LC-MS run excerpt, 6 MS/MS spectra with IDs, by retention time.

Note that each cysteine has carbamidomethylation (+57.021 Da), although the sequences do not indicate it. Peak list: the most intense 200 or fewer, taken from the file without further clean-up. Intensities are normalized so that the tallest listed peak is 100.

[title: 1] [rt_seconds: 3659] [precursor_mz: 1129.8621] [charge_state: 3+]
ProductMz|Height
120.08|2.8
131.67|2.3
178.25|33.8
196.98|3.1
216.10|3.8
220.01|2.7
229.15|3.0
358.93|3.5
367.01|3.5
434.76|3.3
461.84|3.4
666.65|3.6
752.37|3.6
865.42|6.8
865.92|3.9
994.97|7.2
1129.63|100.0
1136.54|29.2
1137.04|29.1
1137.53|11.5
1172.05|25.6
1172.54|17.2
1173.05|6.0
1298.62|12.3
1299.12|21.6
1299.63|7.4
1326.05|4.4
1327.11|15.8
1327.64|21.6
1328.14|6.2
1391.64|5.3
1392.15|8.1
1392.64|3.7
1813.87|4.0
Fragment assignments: {"120.08": "immonium F", "216.10": "b3", "752.37": "y12++", "865.42": "y14++", "865.92": "y14++ 13C", "994.97": "y17++", "1136.54": "y20++", "1137.04": "y20++ 13C", "1172.05": "y21++", "1298.62": "y24++", "1299.12": "y24++ 13C", "1299.63": "y24++ 13C2", "1327.11": "y25++", "1391.64": "y26++", "1392.15": "y26++ 13C", "1392.64": "y26++ 13C2", "1813.87": "y15-NH3"}
ID: SGAFGGQEGPGVAPGETGTPEEQRNEMQQITAR at M+1 [0.90]

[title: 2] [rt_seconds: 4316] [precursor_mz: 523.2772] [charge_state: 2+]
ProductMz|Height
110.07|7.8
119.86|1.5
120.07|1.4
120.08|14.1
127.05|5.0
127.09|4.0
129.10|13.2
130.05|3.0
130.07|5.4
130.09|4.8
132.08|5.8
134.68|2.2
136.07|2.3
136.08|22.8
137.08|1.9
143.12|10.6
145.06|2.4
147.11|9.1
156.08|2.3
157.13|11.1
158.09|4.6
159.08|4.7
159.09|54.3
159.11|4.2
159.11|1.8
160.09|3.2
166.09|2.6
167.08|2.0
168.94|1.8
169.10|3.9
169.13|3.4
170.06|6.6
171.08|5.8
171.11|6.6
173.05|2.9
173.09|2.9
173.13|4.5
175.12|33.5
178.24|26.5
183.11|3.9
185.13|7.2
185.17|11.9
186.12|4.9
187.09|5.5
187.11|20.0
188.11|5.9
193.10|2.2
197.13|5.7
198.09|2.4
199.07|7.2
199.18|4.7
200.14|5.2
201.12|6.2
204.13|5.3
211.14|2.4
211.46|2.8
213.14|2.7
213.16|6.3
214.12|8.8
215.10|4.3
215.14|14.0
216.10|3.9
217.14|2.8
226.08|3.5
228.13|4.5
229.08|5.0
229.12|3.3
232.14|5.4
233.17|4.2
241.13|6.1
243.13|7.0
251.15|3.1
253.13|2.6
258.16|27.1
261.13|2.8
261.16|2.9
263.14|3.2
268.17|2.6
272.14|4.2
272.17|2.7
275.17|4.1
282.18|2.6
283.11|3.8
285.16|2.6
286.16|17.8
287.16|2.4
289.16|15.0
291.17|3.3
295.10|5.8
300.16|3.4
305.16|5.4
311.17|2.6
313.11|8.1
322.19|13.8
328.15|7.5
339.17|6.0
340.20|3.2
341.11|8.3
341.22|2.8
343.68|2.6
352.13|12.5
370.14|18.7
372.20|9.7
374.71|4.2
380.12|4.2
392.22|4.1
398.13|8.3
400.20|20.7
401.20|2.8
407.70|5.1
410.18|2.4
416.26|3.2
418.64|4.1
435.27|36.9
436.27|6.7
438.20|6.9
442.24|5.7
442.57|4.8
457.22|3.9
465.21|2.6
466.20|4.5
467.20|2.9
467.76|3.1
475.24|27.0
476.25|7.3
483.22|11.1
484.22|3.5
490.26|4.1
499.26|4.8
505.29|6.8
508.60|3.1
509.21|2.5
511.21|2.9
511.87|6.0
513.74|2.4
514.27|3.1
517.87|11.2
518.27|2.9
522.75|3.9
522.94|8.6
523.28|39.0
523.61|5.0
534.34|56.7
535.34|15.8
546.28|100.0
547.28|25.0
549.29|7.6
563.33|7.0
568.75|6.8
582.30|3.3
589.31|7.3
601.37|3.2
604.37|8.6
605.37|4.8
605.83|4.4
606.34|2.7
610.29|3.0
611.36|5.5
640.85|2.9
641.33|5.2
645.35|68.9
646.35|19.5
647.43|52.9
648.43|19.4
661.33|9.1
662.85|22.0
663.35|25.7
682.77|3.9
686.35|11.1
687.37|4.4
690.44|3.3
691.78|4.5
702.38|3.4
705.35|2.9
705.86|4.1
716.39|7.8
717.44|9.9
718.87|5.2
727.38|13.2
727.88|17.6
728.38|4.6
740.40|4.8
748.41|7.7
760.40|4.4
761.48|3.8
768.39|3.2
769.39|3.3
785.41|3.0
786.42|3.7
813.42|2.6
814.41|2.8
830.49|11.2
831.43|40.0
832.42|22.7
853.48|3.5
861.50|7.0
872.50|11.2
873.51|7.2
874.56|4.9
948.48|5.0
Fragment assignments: {"158.09": "y1-NH3", "159.09": "immonium W", "160.09": "immonium W 13C", "175.12": "y1", "186.12": "a3", "214.12": "b3", "232.14": "y2", "272.14": "y3-NH3", "289.16": "y3", "372.20": "a4", "400.20": "b4", "401.20": "b4 13C", "407.70": "y7-NH3++", "475.24": "y4", "476.25": "y4 13C", "499.26": "b5", "546.28": "y5", "547.28": "y5 13C", "645.35": "y6", "646.35": "y6 13C", "814.41": "y7-NH3", "831.43": "y7", "832.42": "y7 13C"}
ID: GGVWVAWGGR at M+1 [0.99]

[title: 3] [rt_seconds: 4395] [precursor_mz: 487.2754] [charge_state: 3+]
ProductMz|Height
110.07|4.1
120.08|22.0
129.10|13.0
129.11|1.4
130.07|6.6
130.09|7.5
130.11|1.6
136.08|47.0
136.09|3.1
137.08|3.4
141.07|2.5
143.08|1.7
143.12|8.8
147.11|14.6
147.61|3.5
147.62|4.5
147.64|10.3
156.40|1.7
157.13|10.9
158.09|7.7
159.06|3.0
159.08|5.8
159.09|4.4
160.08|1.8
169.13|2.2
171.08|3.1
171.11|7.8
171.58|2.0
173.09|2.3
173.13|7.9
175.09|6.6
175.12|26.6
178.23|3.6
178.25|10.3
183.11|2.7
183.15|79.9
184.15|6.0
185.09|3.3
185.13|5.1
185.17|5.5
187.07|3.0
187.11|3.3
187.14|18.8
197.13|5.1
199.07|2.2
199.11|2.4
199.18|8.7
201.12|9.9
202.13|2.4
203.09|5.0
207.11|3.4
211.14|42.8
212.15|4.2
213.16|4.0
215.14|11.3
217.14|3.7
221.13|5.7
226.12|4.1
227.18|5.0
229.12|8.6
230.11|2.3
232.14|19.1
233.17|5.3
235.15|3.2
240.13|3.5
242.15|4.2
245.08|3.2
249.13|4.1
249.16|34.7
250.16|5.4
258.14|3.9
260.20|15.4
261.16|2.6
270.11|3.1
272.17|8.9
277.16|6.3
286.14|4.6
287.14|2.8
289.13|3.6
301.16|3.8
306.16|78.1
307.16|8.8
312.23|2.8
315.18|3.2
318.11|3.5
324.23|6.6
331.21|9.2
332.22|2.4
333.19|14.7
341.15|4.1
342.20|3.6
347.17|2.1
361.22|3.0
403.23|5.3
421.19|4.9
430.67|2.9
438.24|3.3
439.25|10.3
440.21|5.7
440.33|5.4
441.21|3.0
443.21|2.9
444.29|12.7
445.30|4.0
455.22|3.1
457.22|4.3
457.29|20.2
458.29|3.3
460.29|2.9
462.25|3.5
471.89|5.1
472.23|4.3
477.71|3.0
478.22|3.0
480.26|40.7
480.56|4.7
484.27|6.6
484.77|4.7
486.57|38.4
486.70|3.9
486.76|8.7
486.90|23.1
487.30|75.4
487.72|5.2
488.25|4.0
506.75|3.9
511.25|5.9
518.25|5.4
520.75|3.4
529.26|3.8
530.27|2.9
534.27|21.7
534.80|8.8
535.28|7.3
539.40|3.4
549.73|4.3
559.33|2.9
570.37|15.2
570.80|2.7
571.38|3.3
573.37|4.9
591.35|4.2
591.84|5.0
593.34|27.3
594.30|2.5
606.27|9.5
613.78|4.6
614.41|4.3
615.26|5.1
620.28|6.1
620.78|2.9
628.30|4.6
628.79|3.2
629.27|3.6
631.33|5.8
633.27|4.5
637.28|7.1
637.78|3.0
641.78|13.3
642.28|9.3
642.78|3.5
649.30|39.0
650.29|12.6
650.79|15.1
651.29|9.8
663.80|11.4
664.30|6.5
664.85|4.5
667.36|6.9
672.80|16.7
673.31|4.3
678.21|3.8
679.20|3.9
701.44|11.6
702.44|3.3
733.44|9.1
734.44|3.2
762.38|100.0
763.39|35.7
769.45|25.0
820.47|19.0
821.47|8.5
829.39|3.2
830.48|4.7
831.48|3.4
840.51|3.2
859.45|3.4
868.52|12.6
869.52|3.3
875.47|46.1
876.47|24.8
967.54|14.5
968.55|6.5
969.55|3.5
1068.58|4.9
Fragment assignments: {"120.08": "immonium F", "136.08": "immonium Y", "137.08": "immonium Y 13C", "158.09": "y1-NH3", "175.12": "y1", "249.16": "a2", "250.16": "a2 13C", "272.17": "y2", "277.16": "b2", "457.29": "y4", "458.29": "y4 13C", "484.27": "y8++", "484.77": "y8++ 13C", "534.80": "y9++", "570.37": "y5", "571.38": "y5 13C", "733.44": "y6", "734.44": "y6 13C", "820.47": "y7", "821.47": "y7 13C", "967.54": "y8", "968.55": "y8 13C", "969.55": "y8 13C2", "1068.58": "y9"}
ID: YILTFSYLGKPR at M+2 [0.90]

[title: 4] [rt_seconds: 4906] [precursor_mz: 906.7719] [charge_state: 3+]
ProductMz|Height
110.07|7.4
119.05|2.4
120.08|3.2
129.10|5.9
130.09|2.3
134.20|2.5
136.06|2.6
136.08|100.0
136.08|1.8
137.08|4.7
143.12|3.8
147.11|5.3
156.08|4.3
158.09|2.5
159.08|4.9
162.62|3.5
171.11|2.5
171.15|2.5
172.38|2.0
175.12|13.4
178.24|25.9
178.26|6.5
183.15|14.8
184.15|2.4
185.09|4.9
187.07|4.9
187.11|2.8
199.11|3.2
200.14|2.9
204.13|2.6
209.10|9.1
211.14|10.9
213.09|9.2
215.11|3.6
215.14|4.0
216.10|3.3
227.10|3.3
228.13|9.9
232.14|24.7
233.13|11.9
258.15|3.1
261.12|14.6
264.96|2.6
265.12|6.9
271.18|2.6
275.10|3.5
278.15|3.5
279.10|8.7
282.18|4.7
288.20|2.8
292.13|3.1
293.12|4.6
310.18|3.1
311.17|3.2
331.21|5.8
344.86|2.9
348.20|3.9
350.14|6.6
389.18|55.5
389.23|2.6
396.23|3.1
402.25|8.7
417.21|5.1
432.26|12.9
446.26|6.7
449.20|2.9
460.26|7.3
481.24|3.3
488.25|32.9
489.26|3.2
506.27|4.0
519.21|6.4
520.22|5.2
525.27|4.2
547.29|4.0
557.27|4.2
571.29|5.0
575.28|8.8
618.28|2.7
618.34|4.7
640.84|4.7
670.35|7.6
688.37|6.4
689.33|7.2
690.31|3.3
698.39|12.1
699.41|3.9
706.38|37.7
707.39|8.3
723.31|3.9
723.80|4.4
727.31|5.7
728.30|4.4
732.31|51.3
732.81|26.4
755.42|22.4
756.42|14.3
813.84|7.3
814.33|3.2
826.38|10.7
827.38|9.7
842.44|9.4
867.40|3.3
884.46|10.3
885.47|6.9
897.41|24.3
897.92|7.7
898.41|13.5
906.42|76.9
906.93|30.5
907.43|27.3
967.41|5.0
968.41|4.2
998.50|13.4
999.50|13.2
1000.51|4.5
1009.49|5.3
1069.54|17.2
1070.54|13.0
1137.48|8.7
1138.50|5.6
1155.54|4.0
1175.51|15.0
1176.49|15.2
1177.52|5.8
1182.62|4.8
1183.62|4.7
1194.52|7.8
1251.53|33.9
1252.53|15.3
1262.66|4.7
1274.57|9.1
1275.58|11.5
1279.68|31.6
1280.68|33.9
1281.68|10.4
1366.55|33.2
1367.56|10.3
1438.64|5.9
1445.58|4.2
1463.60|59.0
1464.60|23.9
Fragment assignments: {"110.07": "immonium H", "136.08": "immonium Y", "137.08": "immonium Y 13C", "158.09": "y1-NH3", "175.12": "y1", "209.10": "b2", "215.11": "y2-NH3", "228.13": "internal-GIG", "232.14": "y2", "282.18": "internal-PLA", "350.14": "internal-AYD", "402.25": "y4", "449.20": "b8++", "519.21": "internal-PYEE", "520.22": "internal-PYEE 13C", "525.27": "internal-PLANE", "618.28": "internal-PYEEV", "698.39": "y7", "727.31": "b6", "755.42": "y8", "756.42": "y8 13C", "826.38": "b7", "827.38": "b7 13C", "884.46": "y9", "897.41": "b8", "898.41": "b8 13C", "998.50": "y10", "999.50": "y10 13C", "1000.51": "y10 13C2", "1069.54": "y11", "1070.54": "y11 13C", "1175.51": "b10", "1182.62": "y12", "1183.62": "y12 13C", "1262.66": "y13-NH3", "1274.57": "b11", "1275.58": "b11 13C", "1279.68": "y13", "1280.68": "y13 13C", "1281.68": "y13 13C2"}
ID: AHPYEEVAYDVYPLANEGPAQGIGR at M+2 [0.99]

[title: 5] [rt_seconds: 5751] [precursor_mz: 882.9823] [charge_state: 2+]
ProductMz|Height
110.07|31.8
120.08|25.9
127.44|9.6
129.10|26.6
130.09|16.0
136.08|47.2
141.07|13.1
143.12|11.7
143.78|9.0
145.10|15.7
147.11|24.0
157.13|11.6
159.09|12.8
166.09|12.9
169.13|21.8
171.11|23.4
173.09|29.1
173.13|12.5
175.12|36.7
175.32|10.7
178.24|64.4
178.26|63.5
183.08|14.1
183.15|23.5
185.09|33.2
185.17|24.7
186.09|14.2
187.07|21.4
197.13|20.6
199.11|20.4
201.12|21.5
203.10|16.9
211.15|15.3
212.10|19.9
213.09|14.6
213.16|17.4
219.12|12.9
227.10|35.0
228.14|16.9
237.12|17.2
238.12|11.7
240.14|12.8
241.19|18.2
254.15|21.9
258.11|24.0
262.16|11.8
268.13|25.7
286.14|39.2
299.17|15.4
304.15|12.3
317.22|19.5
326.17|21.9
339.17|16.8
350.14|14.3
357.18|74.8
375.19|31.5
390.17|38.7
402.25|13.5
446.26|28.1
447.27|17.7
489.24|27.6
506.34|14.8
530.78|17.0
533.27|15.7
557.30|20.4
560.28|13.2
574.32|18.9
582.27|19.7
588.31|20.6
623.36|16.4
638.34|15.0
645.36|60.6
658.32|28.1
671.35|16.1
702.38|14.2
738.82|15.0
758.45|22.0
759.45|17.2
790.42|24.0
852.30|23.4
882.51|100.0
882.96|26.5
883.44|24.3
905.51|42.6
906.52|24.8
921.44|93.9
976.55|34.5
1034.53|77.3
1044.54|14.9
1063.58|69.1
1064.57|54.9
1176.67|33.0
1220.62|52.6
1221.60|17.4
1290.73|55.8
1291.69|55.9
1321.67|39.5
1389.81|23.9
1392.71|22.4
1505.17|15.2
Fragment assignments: {"120.08": "immonium F", "129.10": "y1-H2O", "130.09": "y1-NH3", "147.11": "y1", "185.09": "b2-H2O", "203.10": "b2", "286.14": "b3-H2O", "304.15": "b3", "317.22": "y3", "357.18": "b4-H2O", "375.19": "b4", "446.26": "y4", "447.27": "y4 13C", "557.30": "y5-NH3", "574.32": "y5", "645.36": "y6", "758.45": "y7", "905.51": "y8", "976.55": "y9", "1063.58": "y10", "1064.57": "y10 13C", "1176.67": "y11", "1290.73": "y12"}
ID: TTTAVNLSAFIAQEGLK at M+1 [0.95]

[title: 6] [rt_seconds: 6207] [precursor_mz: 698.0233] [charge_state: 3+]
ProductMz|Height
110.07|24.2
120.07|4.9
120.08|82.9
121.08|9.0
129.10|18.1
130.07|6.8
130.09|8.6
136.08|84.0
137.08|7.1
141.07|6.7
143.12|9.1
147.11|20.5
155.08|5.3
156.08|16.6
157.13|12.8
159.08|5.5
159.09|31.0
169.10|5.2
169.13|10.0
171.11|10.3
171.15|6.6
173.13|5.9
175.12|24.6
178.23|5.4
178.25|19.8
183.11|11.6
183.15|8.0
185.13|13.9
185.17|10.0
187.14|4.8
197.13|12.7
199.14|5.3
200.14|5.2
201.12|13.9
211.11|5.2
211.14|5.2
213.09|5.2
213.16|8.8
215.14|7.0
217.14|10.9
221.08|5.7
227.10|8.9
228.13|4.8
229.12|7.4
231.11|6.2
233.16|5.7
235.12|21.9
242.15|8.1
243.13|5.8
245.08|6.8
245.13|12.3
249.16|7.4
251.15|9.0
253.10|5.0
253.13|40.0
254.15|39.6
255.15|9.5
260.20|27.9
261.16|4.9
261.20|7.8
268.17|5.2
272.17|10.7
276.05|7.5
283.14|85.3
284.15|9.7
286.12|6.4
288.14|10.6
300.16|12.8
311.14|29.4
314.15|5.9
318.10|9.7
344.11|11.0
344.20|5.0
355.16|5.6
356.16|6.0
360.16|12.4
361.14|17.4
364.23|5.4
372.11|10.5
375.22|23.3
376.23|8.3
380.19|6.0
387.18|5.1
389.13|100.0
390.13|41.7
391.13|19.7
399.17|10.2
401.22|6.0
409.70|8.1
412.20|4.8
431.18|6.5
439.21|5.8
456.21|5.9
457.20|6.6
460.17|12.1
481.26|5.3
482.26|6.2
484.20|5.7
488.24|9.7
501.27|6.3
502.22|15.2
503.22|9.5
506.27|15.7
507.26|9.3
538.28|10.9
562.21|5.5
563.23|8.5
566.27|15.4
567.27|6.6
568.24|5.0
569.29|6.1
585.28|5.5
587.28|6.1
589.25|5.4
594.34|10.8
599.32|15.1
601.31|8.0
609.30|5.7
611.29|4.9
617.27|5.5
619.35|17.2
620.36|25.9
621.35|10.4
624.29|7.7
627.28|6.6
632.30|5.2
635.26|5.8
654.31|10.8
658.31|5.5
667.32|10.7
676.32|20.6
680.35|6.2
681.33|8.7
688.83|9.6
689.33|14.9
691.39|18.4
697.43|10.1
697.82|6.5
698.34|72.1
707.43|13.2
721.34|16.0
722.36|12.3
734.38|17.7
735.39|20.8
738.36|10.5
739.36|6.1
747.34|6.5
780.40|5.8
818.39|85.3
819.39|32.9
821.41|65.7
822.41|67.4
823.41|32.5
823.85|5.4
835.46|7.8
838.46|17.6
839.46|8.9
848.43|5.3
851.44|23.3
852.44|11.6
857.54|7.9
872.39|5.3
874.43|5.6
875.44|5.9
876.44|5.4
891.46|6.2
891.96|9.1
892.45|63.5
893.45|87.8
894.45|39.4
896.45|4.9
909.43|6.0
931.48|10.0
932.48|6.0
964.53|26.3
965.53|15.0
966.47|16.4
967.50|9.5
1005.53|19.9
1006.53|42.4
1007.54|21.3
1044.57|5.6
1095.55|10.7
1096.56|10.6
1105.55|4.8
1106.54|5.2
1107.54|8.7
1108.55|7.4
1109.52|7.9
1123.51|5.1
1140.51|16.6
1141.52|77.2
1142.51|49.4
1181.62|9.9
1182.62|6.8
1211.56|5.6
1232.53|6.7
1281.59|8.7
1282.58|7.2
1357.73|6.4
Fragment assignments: {"110.07": "immonium H", "120.08": "immonium F", "121.08": "immonium F 13C", "136.08": "immonium Y", "137.08": "immonium Y 13C", "156.08": "y1", "159.09": "immonium W", "235.12": "y2-H2O", "253.13": "y2", "283.14": "a2", "284.15": "a2 13C", "311.14": "b2", "344.20": "internal-PFV", "355.16": "internal-AGEP", "364.23": "internal-HLL", "380.19": "internal-PPGQ", "409.70": "y7++", "412.20": "internal-QWP", "439.21": "y3", "566.27": "internal-PPGQW", "567.27": "internal-PPGQW 13C", "568.24": "b5", "594.34": "internal-PFVHL", "624.29": "y5", "707.43": "internal-PFVHLL", "721.34": "y6", "818.39": "y7", "819.39": "y7 13C", "891.46": "y16++", "891.96": "y16++ 13C", "931.48": "y8", "932.48": "y8 13C", "1044.57": "y9", "1181.62": "y10", "1182.62": "y10 13C"}
ID: FYAGEPFVHLLPPGQWPH [0.90]

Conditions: Sample origin: Moorella thermoacetica ATCC 39073. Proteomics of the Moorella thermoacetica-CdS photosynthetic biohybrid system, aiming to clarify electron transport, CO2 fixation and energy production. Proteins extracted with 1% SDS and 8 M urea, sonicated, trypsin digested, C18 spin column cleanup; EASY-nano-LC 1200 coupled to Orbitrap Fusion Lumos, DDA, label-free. The sample: strain: ATCC 39073. Proteins were digested with trypsin. Spectra from Orbitrap Fusion Lumos, fragmentation method HCD.